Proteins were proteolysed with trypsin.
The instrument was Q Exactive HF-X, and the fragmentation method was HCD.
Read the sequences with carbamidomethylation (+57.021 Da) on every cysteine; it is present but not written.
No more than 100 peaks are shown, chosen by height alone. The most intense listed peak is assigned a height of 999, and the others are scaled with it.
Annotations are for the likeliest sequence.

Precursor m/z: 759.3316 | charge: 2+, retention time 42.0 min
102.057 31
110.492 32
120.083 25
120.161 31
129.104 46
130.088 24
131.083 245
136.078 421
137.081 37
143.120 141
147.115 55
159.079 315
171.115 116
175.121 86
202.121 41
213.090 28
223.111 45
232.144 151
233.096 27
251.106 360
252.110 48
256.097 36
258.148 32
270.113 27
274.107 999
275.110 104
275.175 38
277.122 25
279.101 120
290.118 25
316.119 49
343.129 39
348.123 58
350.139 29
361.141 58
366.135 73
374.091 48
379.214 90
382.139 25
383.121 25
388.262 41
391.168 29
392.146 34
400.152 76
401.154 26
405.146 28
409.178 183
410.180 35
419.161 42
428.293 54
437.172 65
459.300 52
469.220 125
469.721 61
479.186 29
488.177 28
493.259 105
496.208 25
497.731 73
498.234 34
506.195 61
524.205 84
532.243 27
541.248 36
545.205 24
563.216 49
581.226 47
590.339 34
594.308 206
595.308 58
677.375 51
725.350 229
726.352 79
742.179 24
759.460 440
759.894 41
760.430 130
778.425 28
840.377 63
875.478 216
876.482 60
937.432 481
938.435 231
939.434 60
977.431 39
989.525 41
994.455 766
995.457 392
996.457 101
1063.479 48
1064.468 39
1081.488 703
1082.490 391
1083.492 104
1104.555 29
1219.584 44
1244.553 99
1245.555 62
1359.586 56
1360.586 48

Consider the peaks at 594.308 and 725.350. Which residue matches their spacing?
It works out to 131.042, which fits methionine (M) (residue mass 131.040).

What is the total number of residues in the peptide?
Length: 14 residues.

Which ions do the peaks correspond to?
175.121 is y1 +R | 232.144 is y2 +G | 379.214 is y3 +F | 493.259 is y4 +N | 594.308 is y5 +T | 725.350 is y6 +M | 840.377 is y7 +D | 937.432 is y8 +P | 469.220 is y8²⁺ | 994.455 is y9 +G | 497.731 is y9²⁺ | 1081.488 is y10 +S | 541.248 is y10²⁺ | 1244.553 is y11 +Y | 1359.586 is y12 +D | 159.079 is b2 +SA | 274.107 is b3 +D | 437.172 is b4 +Y | 524.205 is b5 +S | 581.226 is b6 +G | 977.431 is y9-NH3 | 1063.479 is y10-H2O | 1064.468 is y10-NH3 | 532.243 is y10-H2O²⁺ | 256.097 is b3-H2O | 419.161 is b4-H2O | 506.195 is b5-H2O | 563.216 is b6-H2O | 131.083 is a2 | 409.178 is a4 | 496.208 is a5 | 213.090 is internal-PD | 223.111 is internal-YS-CO | 233.096 is internal-YS-H2O | 251.106 is internal-YS | 270.113 is internal-GPD | 279.101 is internal-DY | 348.123 is internal-DYS-H2O | 350.139 is internal-ADY | 366.135 is internal-DYS | 401.154 is internal-GPDM | 120.083 is imm. F | 136.078 is imm. Y | 137.081 is imm. Y isotope | 252.110 is internal-YS isotope | 275.110 is b3 isotope | 410.180 is a4 isotope | 469.721 is y8²⁺ isotope | 498.234 is y9²⁺ isotope | 595.308 is y5 isotope | 726.352 is y6 isotope | 938.435 is y8 isotope | 939.434 is y8 2nd isotope | 995.457 is y9 isotope | 996.457 is y9 2nd isotope | 1082.490 is y10 isotope | 1083.492 is y10 2nd isotope | 1245.555 is y11 isotope | 1360.586 is y12 isotope

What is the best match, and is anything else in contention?
SADYSGPDMTNFGR
Chance of being right: 99%

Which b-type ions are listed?
b2, b3, b4, b5 and b6.

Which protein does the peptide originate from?
Thymidylate synthase (thyA, A0A5F0MC67, Carnobacterium divergens), residues 92 to 105.

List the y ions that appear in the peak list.
y1, y2, y3, y4, y5, y6, y7, y8, y9, y10, y11 and y12.